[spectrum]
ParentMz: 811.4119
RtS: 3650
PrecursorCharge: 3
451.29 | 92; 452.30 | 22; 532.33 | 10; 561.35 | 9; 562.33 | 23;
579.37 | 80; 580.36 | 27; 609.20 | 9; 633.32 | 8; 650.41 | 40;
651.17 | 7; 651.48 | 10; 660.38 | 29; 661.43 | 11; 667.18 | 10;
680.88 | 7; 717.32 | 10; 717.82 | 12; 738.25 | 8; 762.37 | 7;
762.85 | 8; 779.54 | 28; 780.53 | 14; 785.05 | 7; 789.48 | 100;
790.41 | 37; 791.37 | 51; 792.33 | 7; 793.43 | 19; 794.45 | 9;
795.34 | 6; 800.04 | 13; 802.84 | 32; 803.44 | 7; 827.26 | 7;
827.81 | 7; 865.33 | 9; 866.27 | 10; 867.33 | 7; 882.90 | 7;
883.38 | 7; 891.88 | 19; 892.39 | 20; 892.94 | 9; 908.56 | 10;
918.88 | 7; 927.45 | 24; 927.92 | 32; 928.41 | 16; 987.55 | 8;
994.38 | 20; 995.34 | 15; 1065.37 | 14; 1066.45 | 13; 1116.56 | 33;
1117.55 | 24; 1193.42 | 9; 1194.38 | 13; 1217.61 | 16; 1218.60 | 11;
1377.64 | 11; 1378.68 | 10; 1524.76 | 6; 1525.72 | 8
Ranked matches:
- [+304.2071]-NIQEPTETC[+57.0215]FEEAQK[+304.2071] (99%)
Monoisotopic mass: 2431.2186 Da
Precursor mass error: -2.0 ppm
Share of listed intensity explained: 64%
Protein's organism: Homo sapiens
Observed mass: 2431.214 Da
Identified fragments: y1 (451.29) | y1 isotope (452.30) | b2 (532.33) | y2-H2O (561.35) | y2-NH3 (562.33) | y2 (579.37) | y2 isotope (580.36) | b8(2+) (609.20) | y3-NH3 (633.32) | y3 (650.41) | b3 (660.38) | b3 isotope (661.43) | y4-NH3 (762.37) | b10(2+) (762.85) | y4 (779.54) | y4 isotope (780.53) | b4 (789.48) | b4 isotope (790.41) | b11(2+) (827.26) | b12-H2O(2+) (882.90) | b12(2+) (892.39) | y5 (908.56) | b13(2+) (927.92) | b6 (987.55) | b7 (1116.56) | b7 isotope (1117.55) | b8 (1217.61) | b8 isotope (1218.60) | b9 (1377.64) | b9 isotope (1378.68) | b10 (1524.76) | b10 isotope (1525.72)

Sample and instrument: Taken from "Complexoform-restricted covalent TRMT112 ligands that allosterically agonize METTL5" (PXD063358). The specimen is from Homo sapiens. Recorded for this sample: strain: Ramos; material: cells; extract: streptavidin enrichment of probe-labelled proteins (protein-directed ABPP); method: TMT multiplex, MS3, Orbitrap; multiplexed conditions: DMSO or competitors FWG-1A, FWG-1B, FWG-2A, FWG-2B (50 µM, 3 h) followed by alkyne probes FWG-3A, FWG-3B, FWG-4A, FWG-4B (10 µM, 1 h); fraction: 05. Proteolysis: trypsin. Peptide fragmentation: CID. Fragment tolerance: 0.5 m/z.